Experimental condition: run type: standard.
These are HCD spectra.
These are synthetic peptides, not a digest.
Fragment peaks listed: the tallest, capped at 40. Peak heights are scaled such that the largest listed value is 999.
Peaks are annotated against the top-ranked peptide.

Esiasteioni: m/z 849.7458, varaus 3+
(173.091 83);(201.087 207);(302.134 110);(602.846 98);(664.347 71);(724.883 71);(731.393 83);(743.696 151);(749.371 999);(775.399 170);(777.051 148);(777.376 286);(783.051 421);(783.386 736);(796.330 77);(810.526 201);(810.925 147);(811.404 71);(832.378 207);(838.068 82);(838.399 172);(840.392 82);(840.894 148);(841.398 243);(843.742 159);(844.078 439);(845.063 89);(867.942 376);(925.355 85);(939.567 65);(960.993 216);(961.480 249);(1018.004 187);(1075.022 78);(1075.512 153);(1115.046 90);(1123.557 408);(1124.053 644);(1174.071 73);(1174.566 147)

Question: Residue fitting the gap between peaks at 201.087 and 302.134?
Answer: Gap of 101.047 observed, consistent with residue mass 101.048 for threonine (T).

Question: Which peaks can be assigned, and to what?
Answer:
749.371 → y19+++
783.386 → y20+++ isotope
1124.053 → y19++ isotope
844.078 → precursor-NH3+++
783.051 → y20+++
1123.557 → y19++
867.942 → y15++
960.993 → y16++
201.087 → b2
810.526 → y7
1018.004 → y17++
775.399 → y13++
843.742 → precursor-H2O+++
1174.566 → y20++ isotope
810.925 → y14++
302.134 → b3
602.846 → y10++
1115.046 → y19-NH3++
173.091 → a2
1075.022 → y18++
796.330 → b7-NH3
1174.071 → y20++
724.883 → y12++
939.567 → y8

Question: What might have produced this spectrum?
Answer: AETPNNWNATEDQHEPTKPLVR
Est. probability: 0.99